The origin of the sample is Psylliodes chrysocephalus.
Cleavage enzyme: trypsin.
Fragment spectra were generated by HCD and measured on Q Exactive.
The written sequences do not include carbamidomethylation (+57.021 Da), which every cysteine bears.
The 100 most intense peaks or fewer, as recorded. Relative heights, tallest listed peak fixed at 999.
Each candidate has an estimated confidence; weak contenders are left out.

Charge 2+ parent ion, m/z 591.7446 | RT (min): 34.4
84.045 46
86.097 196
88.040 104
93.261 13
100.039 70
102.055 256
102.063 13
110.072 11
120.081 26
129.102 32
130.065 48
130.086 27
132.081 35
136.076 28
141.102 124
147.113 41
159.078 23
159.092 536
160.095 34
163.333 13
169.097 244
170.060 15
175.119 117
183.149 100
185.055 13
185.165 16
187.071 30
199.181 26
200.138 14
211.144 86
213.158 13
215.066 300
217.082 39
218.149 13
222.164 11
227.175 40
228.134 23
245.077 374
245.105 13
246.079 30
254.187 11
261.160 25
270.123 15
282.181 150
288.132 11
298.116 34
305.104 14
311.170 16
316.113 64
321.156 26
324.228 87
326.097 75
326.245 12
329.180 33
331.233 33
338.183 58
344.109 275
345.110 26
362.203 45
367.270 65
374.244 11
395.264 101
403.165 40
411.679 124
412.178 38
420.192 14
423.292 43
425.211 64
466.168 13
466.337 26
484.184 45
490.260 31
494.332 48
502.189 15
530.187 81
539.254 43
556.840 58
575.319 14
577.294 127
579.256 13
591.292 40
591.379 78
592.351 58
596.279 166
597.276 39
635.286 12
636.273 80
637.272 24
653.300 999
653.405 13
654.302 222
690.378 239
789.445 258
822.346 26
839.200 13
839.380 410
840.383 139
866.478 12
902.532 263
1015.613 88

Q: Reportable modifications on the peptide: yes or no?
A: Yes. On the peptide: acetylation on the N-terminus.

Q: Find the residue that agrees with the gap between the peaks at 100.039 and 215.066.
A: Gap 115.027: aspartate (D), residue mass 115.027.

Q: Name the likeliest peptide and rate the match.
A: [Acetyl]-GDEWGGNSYR (0.99)

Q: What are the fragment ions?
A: immonium E-H2O (84.045) | immonium D (88.040) | b1 (100.039) | immonium E (102.055) | immonium Y (136.076) | immonium W (159.092) | immonium W isotope (160.095) | y1 (175.119) | a2 (187.071) | b2 (215.066) | int DE-CO (217.082) | int DE (245.077) | int DE isotope (246.079) | a3 (316.113) | y2-NH3 (321.156) | b3-H2O (326.097) | y2 (338.183) | b3 (344.109) | b3 isotope (345.110) | y7-NH3++ (411.679) | y7-NH3++ isotope (412.178) | y7++ (420.192) | y3 (425.211) | b4 (530.187) | y4 (539.254) | y5-NH3 (579.256) | y5 (596.279) | y6-H2O (635.286) | y6-NH3 (636.273) | y6-NH3 isotope (637.272) | y6 (653.300) | y6 isotope (654.302) | y7-NH3 (822.346) | y7 (839.380) | y7 isotope (840.383)

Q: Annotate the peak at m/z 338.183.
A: m/z 338.183: y2, the last 2 residues (YR), charge 1+.

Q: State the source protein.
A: K Homology domain-containing protein (PSYICH_LOCUS2479, A0A9P0G957), residues 2 to 11 (other genes whose proteins hold it: 1).